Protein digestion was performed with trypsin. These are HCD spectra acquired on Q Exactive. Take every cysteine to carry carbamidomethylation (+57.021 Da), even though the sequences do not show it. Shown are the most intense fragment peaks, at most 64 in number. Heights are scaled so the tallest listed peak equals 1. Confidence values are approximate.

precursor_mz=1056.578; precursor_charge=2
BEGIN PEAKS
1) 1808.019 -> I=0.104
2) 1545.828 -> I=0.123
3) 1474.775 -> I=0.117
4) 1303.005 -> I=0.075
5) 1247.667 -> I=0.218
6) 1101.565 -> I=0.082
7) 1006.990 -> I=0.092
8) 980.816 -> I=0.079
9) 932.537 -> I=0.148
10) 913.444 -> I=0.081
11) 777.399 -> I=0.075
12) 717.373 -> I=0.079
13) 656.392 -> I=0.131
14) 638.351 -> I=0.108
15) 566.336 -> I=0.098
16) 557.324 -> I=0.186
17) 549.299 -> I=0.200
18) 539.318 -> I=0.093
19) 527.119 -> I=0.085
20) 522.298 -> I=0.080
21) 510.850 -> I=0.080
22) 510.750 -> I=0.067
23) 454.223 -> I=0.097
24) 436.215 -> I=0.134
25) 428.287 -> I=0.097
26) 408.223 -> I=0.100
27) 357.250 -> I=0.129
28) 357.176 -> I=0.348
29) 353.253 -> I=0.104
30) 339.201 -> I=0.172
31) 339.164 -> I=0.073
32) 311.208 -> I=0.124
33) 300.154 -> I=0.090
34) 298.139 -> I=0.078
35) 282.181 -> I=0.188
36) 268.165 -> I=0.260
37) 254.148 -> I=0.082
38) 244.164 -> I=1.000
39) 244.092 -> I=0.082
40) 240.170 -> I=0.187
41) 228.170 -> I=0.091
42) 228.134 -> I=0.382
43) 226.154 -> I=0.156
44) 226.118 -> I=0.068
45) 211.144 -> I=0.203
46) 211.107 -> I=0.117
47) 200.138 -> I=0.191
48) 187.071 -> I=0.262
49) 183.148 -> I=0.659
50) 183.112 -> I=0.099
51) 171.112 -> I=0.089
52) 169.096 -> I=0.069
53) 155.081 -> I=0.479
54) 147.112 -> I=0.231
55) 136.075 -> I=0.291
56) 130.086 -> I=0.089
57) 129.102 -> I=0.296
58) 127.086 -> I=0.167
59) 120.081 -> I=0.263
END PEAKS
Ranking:
* GEIGPIANLDSLYLVEALPK - 99%
Theoretical neutral mass: 2111.1514 Da
Explained intensity: 73%
Bonds covered: 14 of 19
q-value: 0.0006
Neutral mass: 2111.141 Da
Residues the ladder does not order: G1-E2, N8-L9, D10-L12, Y13-L14
Interpreted peaks: 127.086 (int. GP-CO), 129.102 (y1-H2O), 130.086 (y1-NH3), 136.075 (imm(Y)), 147.112 (y1), 155.081 (int. GP), 171.112 (int. IG), 183.148 (int. PI-CO), 187.071 (b2), 200.138 (int. NL-CO), 211.144 (int. PI), 226.154 (y2-H2O), 228.134 (int. NL), 244.164 (y2), 268.165 (int. IGP), 282.181 (int. PIA), 300.154 (b3), 339.164 (b4-H2O), 339.201 (int. GPIA), 357.176 (b4), 357.250 (y3), 428.287 (y4), 436.215 (b5-H2O), 454.223 (b5), 539.318 (y5-H2O), 549.299 (b6-H2O), 557.324 (y5), 638.351 (b7), 656.392 (y6), 932.537 (y8), 1247.667 (y11), 1545.828 (y14)